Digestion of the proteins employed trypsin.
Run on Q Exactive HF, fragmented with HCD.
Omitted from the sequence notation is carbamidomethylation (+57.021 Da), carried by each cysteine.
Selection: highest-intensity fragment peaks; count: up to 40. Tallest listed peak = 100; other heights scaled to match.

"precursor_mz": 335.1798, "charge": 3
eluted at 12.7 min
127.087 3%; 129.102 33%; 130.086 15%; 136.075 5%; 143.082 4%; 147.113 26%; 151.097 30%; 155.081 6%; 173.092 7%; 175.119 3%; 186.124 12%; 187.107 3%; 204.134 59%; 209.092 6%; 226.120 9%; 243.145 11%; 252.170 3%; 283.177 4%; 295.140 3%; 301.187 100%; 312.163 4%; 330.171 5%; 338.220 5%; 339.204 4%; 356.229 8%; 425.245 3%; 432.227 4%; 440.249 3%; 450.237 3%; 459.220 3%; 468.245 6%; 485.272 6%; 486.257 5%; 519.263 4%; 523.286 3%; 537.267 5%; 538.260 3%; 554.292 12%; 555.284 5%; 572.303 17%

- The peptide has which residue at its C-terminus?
  Lysine (K).

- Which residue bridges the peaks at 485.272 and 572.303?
  Gap 87.031: serine (S), residue mass 87.032.

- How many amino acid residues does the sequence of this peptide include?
  It has 9 residues.

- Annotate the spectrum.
  147.113 (y1); 204.134 (y2); 301.187 (y3); 151.097 (y3++); 432.227 (y4); 519.263 (y5); 243.145 (b2); 356.229 (b3); 485.272 (b4); 572.303 (b5); 129.102 (y1-H2O); 130.086 (y1-NH3); 186.124 (y2-H2O); 187.107 (y2-NH3); 283.177 (y3-H2O); 226.120 (b2-NH3); 338.220 (b3-H2O); 339.204 (b3-NH3); 468.245 (b4-NH3); 554.292 (b5-H2O); 127.087 (internal PG-CO); 155.081 (internal PG)

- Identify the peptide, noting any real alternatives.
  - NKIESMPGK, 99%

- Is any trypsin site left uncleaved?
  The peptide has 1, after K2.